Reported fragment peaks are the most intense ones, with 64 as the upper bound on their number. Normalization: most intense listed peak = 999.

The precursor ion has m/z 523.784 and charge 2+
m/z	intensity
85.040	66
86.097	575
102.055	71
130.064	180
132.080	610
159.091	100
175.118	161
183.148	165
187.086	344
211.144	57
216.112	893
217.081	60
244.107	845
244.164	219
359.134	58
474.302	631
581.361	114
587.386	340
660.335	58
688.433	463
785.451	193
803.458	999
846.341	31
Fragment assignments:
175.118 y_1
474.302 y_4
587.386 y_5
688.433 y_6
803.458 y_7
244.107 b_2
359.134 b_3
785.451 y_7-H2O
216.112 a_2
217.081 internal DT
86.097 imm L/I
159.091 imm W
Interpretation: GWDTISIVR (99%)
Share of listed intensity explained: 74% | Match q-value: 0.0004 | Protein match: p-47-related protein (PP_2007, Q88LC8) | Location: 5-13 | Taxon: Pseudomonas putida | Measured neutral mass: 1045.553 Da

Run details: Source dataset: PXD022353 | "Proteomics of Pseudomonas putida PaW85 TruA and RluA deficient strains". The sample under study is from Pseudomonas putida KT2440. Cleavage enzyme: trypsin. Instrument | LTQ Orbitrap XL.